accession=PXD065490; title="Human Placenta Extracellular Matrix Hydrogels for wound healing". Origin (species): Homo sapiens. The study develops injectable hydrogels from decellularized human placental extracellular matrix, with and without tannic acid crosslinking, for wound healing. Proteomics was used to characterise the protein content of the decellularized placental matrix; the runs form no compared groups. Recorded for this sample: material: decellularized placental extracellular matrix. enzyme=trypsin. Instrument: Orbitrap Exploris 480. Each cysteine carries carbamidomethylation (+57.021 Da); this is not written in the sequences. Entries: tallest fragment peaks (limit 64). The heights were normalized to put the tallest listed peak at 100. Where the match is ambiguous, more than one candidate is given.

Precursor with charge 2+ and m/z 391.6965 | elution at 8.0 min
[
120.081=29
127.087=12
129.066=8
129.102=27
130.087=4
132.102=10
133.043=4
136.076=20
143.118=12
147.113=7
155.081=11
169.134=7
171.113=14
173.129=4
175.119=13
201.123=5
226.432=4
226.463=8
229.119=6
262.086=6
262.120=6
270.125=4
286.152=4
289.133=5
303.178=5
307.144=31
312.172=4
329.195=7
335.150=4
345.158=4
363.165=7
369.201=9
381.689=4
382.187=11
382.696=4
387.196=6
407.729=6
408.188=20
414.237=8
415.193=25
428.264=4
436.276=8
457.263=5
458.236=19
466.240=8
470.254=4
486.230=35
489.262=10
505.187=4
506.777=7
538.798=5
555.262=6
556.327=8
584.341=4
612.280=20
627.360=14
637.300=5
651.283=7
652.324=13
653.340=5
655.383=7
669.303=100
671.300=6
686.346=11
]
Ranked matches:
#1 IGGFTCK, probability 0.50
#2 LGGFTCK, probability 0.50
What each peak is for the leading candidate:
y6 669.30
y2 307.14
F immonium 120.08
y1-H2O 129.10
y3 408.19
y5 612.28
b5-H2O 458.24
b2 171.11
a2 143.12
y1 147.11
int. GGFT 363.17
int. GGF 262.12
y4 555.26
y2-H2O 289.13
p-H2O²⁺ 382.70
C(cam) immonium 133.04
y1-NH3 130.09